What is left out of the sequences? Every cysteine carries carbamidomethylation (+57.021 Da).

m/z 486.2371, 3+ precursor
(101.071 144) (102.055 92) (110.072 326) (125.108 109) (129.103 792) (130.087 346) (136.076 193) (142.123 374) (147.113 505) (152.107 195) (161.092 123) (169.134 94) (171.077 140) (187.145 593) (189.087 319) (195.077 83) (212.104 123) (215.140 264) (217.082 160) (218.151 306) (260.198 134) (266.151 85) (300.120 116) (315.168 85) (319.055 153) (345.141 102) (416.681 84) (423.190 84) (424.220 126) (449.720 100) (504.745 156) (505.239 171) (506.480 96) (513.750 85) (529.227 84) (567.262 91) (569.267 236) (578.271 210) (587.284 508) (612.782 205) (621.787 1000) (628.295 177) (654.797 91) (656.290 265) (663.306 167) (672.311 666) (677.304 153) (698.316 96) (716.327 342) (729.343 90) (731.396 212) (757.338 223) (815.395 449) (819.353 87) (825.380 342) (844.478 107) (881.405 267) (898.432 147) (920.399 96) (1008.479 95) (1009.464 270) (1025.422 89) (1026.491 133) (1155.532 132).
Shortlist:
* LTSET(ph)KNVEDIK	98%
PTMs: phosphorylation on T5
Formula: C58H102N15O26P
Error: +2.5 ppm
Cleavages seen: 6 of 11
Residues the ladder does not order: T5-D10
Assignments: 102.055: imm E, 129.103: y1-H2O, 130.087: y1-NH3, 147.113: y1, 187.145: a2, 215.140: b2, 260.198: y2, 504.745: y8-H2O++, 505.239: y8-NH3++, 513.750: y8++, 569.267: y9-H2O++, 578.271: y9++, 612.782: y10-H2O++, 621.787: y10++, 663.306: y11-H2O++, 672.311: y11++, 1008.479: y8-H2O, 1009.464: y8-NH3, 1026.491: y8, 1155.532: y9

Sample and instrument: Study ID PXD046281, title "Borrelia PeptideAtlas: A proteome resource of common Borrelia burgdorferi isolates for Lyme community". The biological material was derived from Borreliella burgdorferi. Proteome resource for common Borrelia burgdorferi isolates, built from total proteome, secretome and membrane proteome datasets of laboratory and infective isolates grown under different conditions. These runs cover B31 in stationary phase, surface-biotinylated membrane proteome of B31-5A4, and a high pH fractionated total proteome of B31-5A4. Sample conditions: run type: fraction series; strain: B31-5A4; extract: total proteome, high pH reversed-phase fractionation; fraction: fraction 14.